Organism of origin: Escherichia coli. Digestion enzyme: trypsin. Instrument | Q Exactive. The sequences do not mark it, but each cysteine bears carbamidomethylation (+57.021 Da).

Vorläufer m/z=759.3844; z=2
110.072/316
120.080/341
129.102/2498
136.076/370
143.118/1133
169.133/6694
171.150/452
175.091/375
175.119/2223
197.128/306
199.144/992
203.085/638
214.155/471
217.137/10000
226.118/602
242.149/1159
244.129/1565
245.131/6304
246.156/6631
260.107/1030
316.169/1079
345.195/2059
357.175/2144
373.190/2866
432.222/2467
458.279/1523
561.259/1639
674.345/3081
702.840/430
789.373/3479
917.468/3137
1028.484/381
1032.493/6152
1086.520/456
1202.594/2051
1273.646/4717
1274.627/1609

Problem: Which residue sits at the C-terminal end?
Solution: Arginine, symbol R.

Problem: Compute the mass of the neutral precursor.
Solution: 1516.754 Da [(m/z − 1.00728) × 2].

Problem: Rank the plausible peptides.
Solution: IMAGIDKDIEGEAR (near certain)

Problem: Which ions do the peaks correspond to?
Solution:
175.091: int MA-CO
175.119: y1
203.085: int MA
217.137: a2
242.149: int AGI
244.129: int DK
245.131: b2
246.156: y2
260.107: int MAG
316.169: b3
345.195: a4
357.175: int AGID
373.190: b4
432.222: y4
561.259: y5
674.345: y6
702.840: y13++
789.373: y7
917.468: y8
1032.493: y9
1202.594: y11
1273.646: y12

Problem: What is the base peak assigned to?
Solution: The m/z 217.137 peak is a2, meaning the first 2 residues (IM), charge 1+, minus CO.

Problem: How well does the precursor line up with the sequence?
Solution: Referenced to the computed m/z of 759.3850, the error is -0.9 ppm.

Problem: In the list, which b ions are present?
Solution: b2, b3 and b4.

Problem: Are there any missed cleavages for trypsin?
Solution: It contains 1, located after K7.